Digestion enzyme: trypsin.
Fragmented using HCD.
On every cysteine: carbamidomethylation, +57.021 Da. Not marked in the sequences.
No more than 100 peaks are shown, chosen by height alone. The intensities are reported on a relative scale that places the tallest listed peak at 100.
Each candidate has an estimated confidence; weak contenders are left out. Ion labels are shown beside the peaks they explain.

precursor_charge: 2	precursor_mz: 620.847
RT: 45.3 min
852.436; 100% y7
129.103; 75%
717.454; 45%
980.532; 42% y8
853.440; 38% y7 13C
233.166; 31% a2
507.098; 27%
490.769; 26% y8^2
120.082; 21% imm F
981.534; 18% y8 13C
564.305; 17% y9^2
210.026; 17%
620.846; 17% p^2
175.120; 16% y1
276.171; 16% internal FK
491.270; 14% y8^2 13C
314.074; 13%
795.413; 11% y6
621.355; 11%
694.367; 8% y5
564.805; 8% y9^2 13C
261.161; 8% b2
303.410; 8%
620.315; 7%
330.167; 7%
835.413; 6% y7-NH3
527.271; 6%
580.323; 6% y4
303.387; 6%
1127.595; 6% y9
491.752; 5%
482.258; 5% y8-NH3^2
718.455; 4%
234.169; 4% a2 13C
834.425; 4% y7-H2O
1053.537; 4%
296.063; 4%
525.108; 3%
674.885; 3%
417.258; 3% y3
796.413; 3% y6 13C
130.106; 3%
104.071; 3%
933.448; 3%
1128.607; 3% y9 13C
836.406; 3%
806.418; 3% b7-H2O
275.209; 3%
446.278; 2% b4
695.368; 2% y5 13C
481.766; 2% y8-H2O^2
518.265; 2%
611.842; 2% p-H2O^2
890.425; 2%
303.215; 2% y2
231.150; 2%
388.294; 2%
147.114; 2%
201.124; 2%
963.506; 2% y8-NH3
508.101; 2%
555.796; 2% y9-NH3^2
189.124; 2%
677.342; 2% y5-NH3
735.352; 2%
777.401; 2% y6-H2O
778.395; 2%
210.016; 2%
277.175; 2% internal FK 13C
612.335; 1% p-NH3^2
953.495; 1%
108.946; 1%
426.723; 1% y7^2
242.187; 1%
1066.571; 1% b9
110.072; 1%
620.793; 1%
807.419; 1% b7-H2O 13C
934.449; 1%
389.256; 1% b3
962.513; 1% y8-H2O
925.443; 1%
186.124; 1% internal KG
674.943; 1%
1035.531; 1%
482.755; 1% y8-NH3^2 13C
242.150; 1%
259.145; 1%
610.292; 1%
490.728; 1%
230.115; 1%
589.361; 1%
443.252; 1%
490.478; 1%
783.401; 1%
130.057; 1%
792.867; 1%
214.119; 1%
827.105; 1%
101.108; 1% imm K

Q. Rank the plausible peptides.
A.
1) IFKGTNYNKR [very strong]

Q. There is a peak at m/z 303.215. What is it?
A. The peak at m/z 303.215 is the ion y2, which here means the last 2 residues (KR), charge 1+.

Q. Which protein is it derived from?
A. Succinyl-CoA:3-ketoacid-coenzyme A transferase, mitochondrial (Scot, Q9W058), residues 263 to 272; it is shared, with other genes numbering 1.

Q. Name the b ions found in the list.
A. b2, b3, b4 and b9.

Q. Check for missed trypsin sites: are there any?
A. Missed cleavage count: 2; located after K3 and K9.